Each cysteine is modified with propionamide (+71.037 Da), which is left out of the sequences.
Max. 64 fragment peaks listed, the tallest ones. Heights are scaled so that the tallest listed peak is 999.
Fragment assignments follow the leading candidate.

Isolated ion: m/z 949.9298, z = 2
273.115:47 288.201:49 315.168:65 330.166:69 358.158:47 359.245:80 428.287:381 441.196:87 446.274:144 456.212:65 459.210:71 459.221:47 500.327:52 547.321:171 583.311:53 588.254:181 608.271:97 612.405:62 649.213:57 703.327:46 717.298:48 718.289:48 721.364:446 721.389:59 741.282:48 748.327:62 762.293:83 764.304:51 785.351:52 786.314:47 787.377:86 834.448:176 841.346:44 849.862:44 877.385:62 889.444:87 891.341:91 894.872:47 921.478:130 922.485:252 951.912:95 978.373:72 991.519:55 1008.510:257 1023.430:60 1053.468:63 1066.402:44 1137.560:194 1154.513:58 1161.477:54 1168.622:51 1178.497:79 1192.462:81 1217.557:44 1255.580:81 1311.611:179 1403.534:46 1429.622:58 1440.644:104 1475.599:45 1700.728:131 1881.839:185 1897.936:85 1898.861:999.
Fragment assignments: 288.201 = y2, 330.166 = b3, 359.245 = y3, 441.196 = b4-H2O, 446.274 = y4, 459.210 = b4, 547.321 = y5, 588.254 = b5, 721.364 = y6, 762.293 = b6, 785.351 = y13++, 834.448 = y7, 841.346 = y14-NH3++, 849.862 = y14++, 891.341 = b7, 921.478 = y8, 978.373 = b8, 1008.510 = y9, 1137.560 = y10, 1178.497 = b10, 1311.611 = y11, 1440.644 = y12
Proposed peptides:
#1 SLEEECESSLCTSALR (prob. 0.99)
Calculated monoisotopic mass: 1897.8397 Da
Cleavages seen: 13 of 15
Protein: Protein phosphatase 1 regulatory subunit 21 (PPP1R21, Q6ZMI0)
Taxon: Homo sapiens
Observed mass: 1897.845 Da
Stretches of unproven order: S1-L2, L15-R16

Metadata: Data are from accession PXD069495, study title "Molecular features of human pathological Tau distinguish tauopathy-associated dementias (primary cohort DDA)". Sample origin: Homo sapiens. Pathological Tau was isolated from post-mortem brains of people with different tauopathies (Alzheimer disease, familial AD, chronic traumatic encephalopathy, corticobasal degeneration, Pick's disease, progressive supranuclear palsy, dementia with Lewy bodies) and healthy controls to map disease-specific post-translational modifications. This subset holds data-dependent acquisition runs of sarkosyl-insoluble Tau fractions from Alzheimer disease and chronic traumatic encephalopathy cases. Digestion: trypsin. Mass spectrometer: timsTOF Pro.